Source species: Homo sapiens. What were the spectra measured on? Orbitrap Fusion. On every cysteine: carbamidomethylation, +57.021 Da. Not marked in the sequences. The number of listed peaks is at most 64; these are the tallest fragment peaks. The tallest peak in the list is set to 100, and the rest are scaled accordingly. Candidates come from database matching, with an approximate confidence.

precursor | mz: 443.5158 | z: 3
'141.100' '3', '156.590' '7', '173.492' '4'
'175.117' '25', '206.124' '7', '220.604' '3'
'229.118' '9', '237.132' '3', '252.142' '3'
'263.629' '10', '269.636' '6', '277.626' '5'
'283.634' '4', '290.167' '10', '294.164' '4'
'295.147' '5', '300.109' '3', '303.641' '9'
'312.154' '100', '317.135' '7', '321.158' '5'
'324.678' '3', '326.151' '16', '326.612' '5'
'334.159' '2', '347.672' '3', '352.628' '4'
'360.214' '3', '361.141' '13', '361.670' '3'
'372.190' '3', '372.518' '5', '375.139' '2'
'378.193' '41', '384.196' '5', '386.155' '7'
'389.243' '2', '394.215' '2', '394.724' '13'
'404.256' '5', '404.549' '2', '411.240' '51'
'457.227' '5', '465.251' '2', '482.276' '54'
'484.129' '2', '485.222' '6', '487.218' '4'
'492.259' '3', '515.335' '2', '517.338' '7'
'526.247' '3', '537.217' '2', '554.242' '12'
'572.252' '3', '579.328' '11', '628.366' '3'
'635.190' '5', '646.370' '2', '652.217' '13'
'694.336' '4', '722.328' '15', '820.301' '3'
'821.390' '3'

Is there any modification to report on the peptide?
Yes, phosphorylation on S3 and phosphorylation on S5.

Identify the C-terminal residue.
Arginine, i.e. R.

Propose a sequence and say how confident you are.
* CRS(ph)VS(ph)PAVHR 0.99

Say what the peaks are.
{"y4": 482.276, "y3": 411.240, "y1": 175.117, "b5-H3PO4": 652.217, "y5": 579.328, "y5 2+": 290.167, "b3-H3PO4": 386.155, "y2 2+": 156.590, "b2": 317.135, "y3 2+": 206.124, "b4-H3PO4": 485.222, "y2-NH3": 295.147, "b5-H3PO4 2+": 326.612, "y2-H2O": 294.164, "b7-H3PO4": 820.301, "b2-NH3": 300.109, "y6-H3PO4 2+": 324.678, "b6-H3PO4 2+": 375.139, "y4-NH3": 465.251, "b3": 484.129, "y3-NH3": 394.215}